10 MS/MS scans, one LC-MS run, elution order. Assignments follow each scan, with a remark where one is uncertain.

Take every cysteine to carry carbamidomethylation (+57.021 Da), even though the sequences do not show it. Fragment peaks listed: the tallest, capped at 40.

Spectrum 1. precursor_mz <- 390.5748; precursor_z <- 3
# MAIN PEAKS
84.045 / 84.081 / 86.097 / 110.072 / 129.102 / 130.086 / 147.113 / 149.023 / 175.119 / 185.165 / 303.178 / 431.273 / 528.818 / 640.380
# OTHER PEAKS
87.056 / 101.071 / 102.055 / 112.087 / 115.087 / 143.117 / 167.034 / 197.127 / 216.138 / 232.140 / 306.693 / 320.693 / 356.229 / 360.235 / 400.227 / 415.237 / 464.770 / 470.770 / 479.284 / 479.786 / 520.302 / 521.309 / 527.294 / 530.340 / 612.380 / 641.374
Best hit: LVR(+14.02)QEVAGRK
Conf.: 0.70
Also possible: LVRQE(+14.02)VAGRK (0.20)
Protein's organism: Phaeocystis antarctica
Ions assigned (top candidate):
  84.045 imm(E-H2O)
  84.081 imm(K-NH3)
  86.097 imm(L/I)
  101.071 imm(Q)
  102.055 imm(E)
  112.087 imm(R-NH3)
  129.102 y1-H2O
  130.086 y1-NH3
  147.113 y1
  185.165 a2
  216.138 y4++
  320.693 b5++
  360.235 y3
  431.273 y4
  470.770 y8-NH3++
  479.284 y8++
  479.786 y8++ isotope
  520.302 y9-NH3++
  527.294 int(VR(+14.02)QE)
  528.818 y9++
  530.340 y5
  612.380 a5
  640.380 b5
  641.374 y6-H2O

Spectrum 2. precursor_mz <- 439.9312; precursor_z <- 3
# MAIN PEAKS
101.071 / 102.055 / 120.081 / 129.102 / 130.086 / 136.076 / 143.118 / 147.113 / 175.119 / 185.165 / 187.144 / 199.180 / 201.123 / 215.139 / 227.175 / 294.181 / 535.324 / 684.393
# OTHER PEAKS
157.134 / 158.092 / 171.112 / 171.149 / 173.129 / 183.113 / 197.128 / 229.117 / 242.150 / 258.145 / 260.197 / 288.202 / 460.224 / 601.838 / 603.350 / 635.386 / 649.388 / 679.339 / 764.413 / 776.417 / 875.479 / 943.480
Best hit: IVK(+42.05)DEGVGAIFK
Conf.: 0.35
Ions assigned:
  102.055 imm(E)
  120.081 imm(F)
  129.102 y1-H2O
  130.086 y1-NH3
  147.113 y1
  185.165 a2
  242.150 int(GAI)
  294.181 y2
  535.324 y5
  684.393 b6

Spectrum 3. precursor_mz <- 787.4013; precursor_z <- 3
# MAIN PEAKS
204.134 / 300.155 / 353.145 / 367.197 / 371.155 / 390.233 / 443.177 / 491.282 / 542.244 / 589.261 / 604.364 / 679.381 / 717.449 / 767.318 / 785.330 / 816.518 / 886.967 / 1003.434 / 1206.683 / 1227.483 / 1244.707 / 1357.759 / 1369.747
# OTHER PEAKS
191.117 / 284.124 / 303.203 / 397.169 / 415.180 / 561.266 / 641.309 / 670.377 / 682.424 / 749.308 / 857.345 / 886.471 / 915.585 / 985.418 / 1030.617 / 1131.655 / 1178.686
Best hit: no confident match

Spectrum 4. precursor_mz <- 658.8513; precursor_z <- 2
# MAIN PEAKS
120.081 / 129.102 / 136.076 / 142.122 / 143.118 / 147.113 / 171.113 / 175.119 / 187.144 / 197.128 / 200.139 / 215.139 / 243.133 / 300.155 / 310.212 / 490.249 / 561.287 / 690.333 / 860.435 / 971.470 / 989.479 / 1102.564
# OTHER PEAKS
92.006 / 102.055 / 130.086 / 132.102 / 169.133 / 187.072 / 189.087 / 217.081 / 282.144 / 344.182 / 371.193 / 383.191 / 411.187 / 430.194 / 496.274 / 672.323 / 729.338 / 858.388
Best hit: TGKCGKPQRER
Conf.: 0.25
Also possible: EGWWVIAEGIR as its M+1 isotope (0.10)
Ions assigned (top candidate):
  102.055 imm(E)
  175.119 y1

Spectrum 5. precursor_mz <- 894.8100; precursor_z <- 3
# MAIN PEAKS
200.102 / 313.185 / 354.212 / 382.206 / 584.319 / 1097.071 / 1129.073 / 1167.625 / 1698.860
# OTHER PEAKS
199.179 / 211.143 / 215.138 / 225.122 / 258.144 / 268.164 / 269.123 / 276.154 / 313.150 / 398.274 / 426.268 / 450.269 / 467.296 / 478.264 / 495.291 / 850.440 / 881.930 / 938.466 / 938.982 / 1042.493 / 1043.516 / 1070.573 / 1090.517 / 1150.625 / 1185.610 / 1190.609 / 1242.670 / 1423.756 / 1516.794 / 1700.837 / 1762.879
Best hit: AQLIPGNILPLESM(+15.99)PPGTVVNQVEK plus a sodium ion in place of a proton (+21.982 Da), site not determined
Conf.: 0.40
Ions assigned:
  200.102 b2
  211.143 int(IP)
  258.144 y2-H2O
  268.164 int(IPG)
  269.123 int(PGN)
  276.154 y2
  313.185 b3
  382.206 int(IPGN)
  398.274 a4
  426.268 b4
  478.264 y9-H2O++
  495.291 int(PGNIL)
  584.319 y11++
  881.930 y16++
  938.466 y17++
  1043.516 y19-NH3++
  1070.573 y10
  1097.071 y21-CH4SO++
  1129.073 y21++
  1167.625 y11
  1185.610 y22++
  1698.860 y16-CH4SO

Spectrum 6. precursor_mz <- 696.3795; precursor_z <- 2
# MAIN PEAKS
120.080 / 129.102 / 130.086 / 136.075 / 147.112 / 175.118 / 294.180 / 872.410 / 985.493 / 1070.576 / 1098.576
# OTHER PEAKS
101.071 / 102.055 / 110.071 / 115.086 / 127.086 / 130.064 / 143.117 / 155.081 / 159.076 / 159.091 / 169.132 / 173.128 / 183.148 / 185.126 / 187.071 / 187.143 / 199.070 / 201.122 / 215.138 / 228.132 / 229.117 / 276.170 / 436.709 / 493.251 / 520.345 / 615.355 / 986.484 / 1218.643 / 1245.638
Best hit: GEDK(+42.05)WVDLIFK
Conf.: 0.80
Ions assigned:
  102.055 imm(E)
  120.080 imm(F)
  129.102 y1-H2O
  130.086 y1-NH3
  147.112 y1
  159.076 a2
  159.091 imm(W)
  187.071 b2
  201.122 int(DL-CO)
  229.117 int(DL)
  276.170 y2-H2O
  294.180 y2
  436.709 b7++
  493.251 b8++
  520.345 y4
  872.410 b7
  985.493 b8
  1070.576 a9
  1098.576 b9
  1245.638 b10

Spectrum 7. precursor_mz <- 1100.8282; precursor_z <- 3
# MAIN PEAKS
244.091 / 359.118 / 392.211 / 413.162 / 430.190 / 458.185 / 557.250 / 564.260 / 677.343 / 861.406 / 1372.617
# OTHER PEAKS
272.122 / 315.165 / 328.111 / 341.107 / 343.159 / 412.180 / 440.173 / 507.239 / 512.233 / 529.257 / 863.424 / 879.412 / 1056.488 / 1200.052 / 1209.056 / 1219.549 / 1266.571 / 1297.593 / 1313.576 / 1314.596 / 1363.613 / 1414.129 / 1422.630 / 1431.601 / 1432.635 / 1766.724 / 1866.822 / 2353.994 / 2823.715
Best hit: DAGDVVPDDW(+31.99)LWARYPDGYDVWLGDGSTK
Conf.: 0.20
Also possible: DAGDVVPDDWLW(+31.99)ARYPDGYDVWLGDGSTK (0.20)
Ions assigned (top candidate):
  244.091 b3
  272.122 int(GDV)
  328.111 int(PDD)
  341.107 b4-H2O
  343.159 int(AGDV)
  359.118 b4
  392.211 y4
  430.190 a5
  440.173 b5-H2O
  458.185 b5
  507.239 y5
  529.257 a6
  557.250 b6
  564.260 y6
  677.343 y7
  863.424 y8
  1200.052 y20-H2O++
  1209.056 y20++
  1266.571 y21++
  1297.593 y12
  1363.613 y23-H2O++
  1372.617 y23++

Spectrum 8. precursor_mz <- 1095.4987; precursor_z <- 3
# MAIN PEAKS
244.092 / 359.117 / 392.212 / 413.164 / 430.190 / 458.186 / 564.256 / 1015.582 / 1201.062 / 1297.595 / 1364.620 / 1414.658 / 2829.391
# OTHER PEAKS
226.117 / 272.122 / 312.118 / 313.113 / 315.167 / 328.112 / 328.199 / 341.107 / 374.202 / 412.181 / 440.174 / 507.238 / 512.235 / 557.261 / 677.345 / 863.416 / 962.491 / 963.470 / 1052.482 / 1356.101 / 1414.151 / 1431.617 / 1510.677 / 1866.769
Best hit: DAGDVVPDDW(+15.99)LWARYPDGYDVWLGDGSTK
Conf.: 0.15
Also possible: DAGDVVPDDWLW(+15.99)ARYPDGYDVWLGDGSTK (0.15)
Ions assigned (top candidate):
  244.092 b3
  272.122 int(GDV)
  328.112 int(PDD)
  341.107 b4-H2O
  359.117 b4
  374.202 y4-H2O
  392.212 y4
  430.190 a5
  440.174 b5-H2O
  458.186 b5
  507.238 y5
  557.261 b6
  564.256 y6
  677.345 y7
  863.416 y8
  962.491 y9
  1201.062 y20++
  1297.595 y12
  1356.101 y23-NH3++
  1364.620 y23++
  1414.151 y24++
  1414.658 y24++ isotope

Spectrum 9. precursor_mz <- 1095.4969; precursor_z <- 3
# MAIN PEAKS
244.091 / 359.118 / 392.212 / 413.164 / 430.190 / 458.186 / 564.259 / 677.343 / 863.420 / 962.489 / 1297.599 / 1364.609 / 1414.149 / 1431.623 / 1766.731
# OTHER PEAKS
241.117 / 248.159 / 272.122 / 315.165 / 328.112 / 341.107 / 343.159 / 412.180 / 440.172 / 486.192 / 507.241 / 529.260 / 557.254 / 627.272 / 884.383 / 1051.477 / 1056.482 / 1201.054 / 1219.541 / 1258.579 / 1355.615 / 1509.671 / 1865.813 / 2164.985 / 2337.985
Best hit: DAGDVVPDDWLW(+15.99)ARYPDGYDVWLGDGSTK
Conf.: 0.65
Ions assigned:
  244.091 b3
  248.159 y2
  272.122 int(GDV)
  328.112 int(PDD)
  341.107 b4-H2O
  343.159 int(AGDV)
  359.118 b4
  392.212 y4
  430.190 a5
  440.172 b5-H2O
  458.186 b5
  507.241 y5
  529.260 a6
  557.254 b6
  564.259 y6
  627.272 int(PDDWL)
  677.343 y7
  863.420 y8
  962.489 y9
  1051.477 y18++
  1201.054 y20++
  1258.579 y21++
  1297.599 y12
  1355.615 y23-H2O++
  1364.609 y23++
  1414.149 y24++
  1509.671 y14

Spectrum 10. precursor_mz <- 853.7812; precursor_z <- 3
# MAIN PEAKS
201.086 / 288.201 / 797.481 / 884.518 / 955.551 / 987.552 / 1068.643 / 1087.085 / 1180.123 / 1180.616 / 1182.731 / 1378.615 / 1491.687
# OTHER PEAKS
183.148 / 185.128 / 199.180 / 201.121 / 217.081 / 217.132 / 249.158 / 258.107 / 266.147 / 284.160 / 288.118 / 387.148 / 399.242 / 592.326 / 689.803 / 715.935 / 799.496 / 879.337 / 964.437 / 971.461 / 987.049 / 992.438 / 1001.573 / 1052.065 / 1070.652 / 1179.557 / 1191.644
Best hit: AEGEAEAAQLVSEALIASPALVELR plus a sodium ion in place of a proton (+21.982 Da), site not determined
Conf.: 0.40
Ions assigned:
  185.128 int(AL)
  201.086 b2
  217.081 int(SE)
  258.107 b3
  288.118 int(SEA)
  288.201 y2
  387.148 b4
  399.242 y7++
  797.481 y7
  879.337 b9
  884.518 y8
  955.551 y9
  992.438 b10
  1068.643 y10
  1087.085 y21++
  1180.123 y23++
  1180.616 y23++ isotope
  1378.615 b14
  1491.687 b15

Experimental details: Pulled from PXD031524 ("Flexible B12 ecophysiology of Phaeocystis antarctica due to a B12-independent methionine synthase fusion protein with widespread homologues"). Sample organism: Phaeocystis antarctica. The protease used was trypsin. Instrument of acquisition: Q Exactive.